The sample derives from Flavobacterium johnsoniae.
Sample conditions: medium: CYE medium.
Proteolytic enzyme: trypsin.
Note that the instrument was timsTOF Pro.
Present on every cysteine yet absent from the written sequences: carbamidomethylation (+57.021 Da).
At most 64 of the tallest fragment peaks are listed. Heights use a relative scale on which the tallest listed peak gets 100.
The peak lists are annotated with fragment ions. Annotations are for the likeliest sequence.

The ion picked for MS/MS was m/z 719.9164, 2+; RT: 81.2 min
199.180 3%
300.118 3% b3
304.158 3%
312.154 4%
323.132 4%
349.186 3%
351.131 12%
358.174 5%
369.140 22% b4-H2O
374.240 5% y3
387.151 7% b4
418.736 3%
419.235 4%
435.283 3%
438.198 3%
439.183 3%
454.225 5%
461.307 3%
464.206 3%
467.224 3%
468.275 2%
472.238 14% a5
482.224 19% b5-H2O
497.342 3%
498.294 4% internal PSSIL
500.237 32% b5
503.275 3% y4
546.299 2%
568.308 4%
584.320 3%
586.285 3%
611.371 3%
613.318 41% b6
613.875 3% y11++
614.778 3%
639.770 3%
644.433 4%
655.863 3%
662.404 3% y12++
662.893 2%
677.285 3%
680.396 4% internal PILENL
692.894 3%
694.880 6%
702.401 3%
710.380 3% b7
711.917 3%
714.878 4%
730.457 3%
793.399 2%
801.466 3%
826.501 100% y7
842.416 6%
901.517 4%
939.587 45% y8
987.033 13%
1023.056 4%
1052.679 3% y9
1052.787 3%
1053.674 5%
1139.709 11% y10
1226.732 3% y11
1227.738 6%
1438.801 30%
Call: DPSSILPILENLK, good, 90%
Mods: none
Elemental formula: C65H111N15O21
Theoretical neutral mass: 1437.8079 Da
Precursor error: +7.2 ppm
Share of listed intensity explained: 62%
Bonds covered: 9 of 12
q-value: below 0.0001
Organism: Flavobacterium johnsoniae
Neutral mass: 1437.818 Da
Order taken from the database: N11-K13